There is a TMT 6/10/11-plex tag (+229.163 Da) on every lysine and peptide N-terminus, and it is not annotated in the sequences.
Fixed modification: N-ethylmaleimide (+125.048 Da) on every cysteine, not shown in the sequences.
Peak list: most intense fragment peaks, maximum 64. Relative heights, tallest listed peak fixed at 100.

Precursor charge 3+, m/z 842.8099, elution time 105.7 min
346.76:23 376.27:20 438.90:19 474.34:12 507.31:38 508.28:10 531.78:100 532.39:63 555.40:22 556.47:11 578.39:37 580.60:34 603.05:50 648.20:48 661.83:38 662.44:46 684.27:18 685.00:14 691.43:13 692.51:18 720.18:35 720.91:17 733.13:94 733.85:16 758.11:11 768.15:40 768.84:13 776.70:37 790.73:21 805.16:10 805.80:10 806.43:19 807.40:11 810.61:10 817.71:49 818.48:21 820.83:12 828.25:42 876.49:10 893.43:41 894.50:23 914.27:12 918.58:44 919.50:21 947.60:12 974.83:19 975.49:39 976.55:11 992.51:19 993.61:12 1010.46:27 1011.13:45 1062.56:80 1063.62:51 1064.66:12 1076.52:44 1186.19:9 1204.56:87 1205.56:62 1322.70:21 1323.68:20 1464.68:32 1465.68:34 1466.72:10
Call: VLLHLAADPYPDVSDLAMK
Match probability: 99%
Mods: only the fixed ones | Formula: C110[13C]8H190N24[15N]2O32S | Theoretical neutral mass: 2525.3969 Da | Precursor mass error: +4.3 ppm | Matched intensity: 69% | Species: Mus musculus | Precursor neutral mass: 2525.408 Da | Order not shown by the fragments: V1-L3, L5-A6, P11-D12
Peaks accounted for:
* 376.27 = y1
* 438.90 = b6^2
* 474.34 = b7^2
* 507.31 = y2
* 508.28 = y2 isotope
* 531.78 = b8^2
* 555.40 = b3
* 556.47 = b3 isotope
* 578.39 = y3
* 580.60 = b9^2
* 603.05 = y9^2
* 661.83 = b10^2
* 684.27 = y10^2
* 691.43 = y4
* 692.51 = b4
* 733.13 = y11^2
* 768.15 = b12^2
* 790.73 = y12^2
* 806.43 = y5
* 807.40 = y5 isotope
* 817.71 = b13^2
* 876.49 = b6
* 893.43 = y6
* 894.50 = y6 isotope
* 918.58 = b15^2
* 947.60 = b7
* 974.83 = b16^2
* 992.51 = y7
* 993.61 = y7 isotope
* 1010.46 = b17^2
* 1062.56 = b8
* 1063.62 = b8 isotope
* 1076.52 = b18^2
* 1204.56 = y9
* 1205.56 = y9 isotope
* 1322.70 = b10
* 1323.68 = b10 isotope
* 1464.68 = y11
* 1465.68 = y11 isotope

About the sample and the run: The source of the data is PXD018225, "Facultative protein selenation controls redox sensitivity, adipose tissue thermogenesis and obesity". The sample was sourced from Mus musculus. The study developed a mass spectrometric method to detect selenium incorporated into proteins in place of sulfur, focusing on thermogenic adipose tissue in mice. It examined facultative selenocysteine incorporation at cysteine sites such as UCP1 C253 and the effect of dietary selenium supplementation. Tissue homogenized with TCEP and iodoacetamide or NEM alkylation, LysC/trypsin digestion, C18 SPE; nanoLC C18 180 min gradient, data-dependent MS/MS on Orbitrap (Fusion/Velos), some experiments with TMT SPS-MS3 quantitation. The peptides come from proteins digested with trypsin. Spectra from LTQ Orbitrap Velos, fragmentation method CID. Expect fragment mass errors of up to 0.5 m/z.